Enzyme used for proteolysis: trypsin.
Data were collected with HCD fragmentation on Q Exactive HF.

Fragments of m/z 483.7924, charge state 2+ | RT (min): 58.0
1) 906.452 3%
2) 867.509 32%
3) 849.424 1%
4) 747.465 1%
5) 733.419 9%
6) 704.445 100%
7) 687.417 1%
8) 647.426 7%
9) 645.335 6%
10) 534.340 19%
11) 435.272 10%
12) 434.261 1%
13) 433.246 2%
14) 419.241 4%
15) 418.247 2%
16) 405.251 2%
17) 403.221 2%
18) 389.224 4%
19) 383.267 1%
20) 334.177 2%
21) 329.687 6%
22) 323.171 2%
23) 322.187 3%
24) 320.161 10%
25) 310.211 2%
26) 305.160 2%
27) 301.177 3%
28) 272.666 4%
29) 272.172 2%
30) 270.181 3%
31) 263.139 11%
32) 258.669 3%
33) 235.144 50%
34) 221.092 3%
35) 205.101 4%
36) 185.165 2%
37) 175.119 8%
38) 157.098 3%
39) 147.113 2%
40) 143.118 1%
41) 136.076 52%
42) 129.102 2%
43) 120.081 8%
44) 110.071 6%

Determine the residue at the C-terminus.
Arginine [R].

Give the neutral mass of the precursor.
965.570 Da [(m/z − 1.00728) × 2].

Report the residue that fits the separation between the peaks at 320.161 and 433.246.
It works out to 113.085, which fits leucine or isoleucine (L/I) (residue mass 113.084).

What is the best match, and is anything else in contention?
- VYGLVLFR	confident, 99%

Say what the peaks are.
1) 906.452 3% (?)
2) 867.509 32% (y7)
3) 849.424 1% (?)
4) 747.465 1% (?)
5) 733.419 9% (?)
6) 704.445 100% (y6)
7) 687.417 1% (y6-17)
8) 647.426 7% (y5)
9) 645.335 6% (?)
10) 534.340 19% (y4)
11) 435.272 10% (y3)
12) 434.261 1% (y7^2+)
13) 433.246 2% (b4)
14) 419.241 4% (?)
15) 418.247 2% (y3-17)
16) 405.251 2% (a4)
17) 403.221 2% (?)
18) 389.224 4% (?)
19) 383.267 1% (internal GLVL)
20) 334.177 2% (internal YGL)
21) 329.687 6% (?)
22) 323.171 2% (?)
23) 322.187 3% (y2)
24) 320.161 10% (b3)
25) 310.211 2% (?)
26) 305.160 2% (y2-17)
27) 301.177 3% (?)
28) 272.666 4% (?)
29) 272.172 2% (?)
30) 270.181 3% (internal GLV)
31) 263.139 11% (b2)
32) 258.669 3% (?)
33) 235.144 50% (a2)
34) 221.092 3% (internal YG)
35) 205.101 4% (?)
36) 185.165 2% (?)
37) 175.119 8% (y1)
38) 157.098 3% (?)
39) 147.113 2% (?)
40) 143.118 1% (?)
41) 136.076 52% (immonium Y)
42) 129.102 2% (?)
43) 120.081 8% (immonium F)
44) 110.071 6% (?)

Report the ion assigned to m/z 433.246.
The ion at m/z 433.246 is b4, corresponding to the first 4 residues (VYGL), charge 1+.

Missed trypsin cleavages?
None.